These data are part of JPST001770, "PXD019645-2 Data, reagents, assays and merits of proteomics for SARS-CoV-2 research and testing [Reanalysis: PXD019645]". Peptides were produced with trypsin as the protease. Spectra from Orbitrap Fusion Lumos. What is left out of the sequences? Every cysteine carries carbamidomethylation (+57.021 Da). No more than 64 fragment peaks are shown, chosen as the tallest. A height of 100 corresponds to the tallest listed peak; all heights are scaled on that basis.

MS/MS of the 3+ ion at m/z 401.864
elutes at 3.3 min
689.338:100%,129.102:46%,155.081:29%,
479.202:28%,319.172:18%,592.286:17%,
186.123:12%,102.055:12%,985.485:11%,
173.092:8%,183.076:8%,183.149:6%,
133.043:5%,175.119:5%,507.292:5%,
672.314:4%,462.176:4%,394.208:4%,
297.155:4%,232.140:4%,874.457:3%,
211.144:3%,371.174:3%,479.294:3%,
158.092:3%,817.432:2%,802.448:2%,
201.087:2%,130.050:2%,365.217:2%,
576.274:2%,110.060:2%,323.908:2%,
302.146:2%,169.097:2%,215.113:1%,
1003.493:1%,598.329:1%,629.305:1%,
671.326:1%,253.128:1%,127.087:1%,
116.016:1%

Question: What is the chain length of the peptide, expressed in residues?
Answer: Residues: 11.

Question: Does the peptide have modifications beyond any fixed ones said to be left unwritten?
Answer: None.

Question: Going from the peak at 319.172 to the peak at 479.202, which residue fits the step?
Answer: The interval measures 160.030 and matches cysteine (C) with carbamidomethylation, residue mass 160.031.

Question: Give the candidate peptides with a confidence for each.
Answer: EAEGKPLCSGR (very strong)

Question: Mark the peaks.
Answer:
102.055,a1
133.043,imm C(cam)
158.092,y1-NH3
173.092,a2
175.119,y1
183.076,b2-H2O
183.149,internal PL-CO
186.123,internal GK
201.087,b2
211.144,internal PL
215.113,y2-NH3
232.140,y2
302.146,y3-NH3
319.172,y3
371.174,internal PLC
462.176,y4-NH3
479.202,y4
592.286,y5
671.326,y6-H2O
672.314,y6-NH3
689.338,y6
817.432,y7
874.457,y8
985.485,y9-H2O
1003.493,y9

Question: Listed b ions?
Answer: b2.

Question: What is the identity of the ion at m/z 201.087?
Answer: The ion b2 gives the peak at m/z 201.087; it corresponds to the first 2 residues (EA), charge 1+.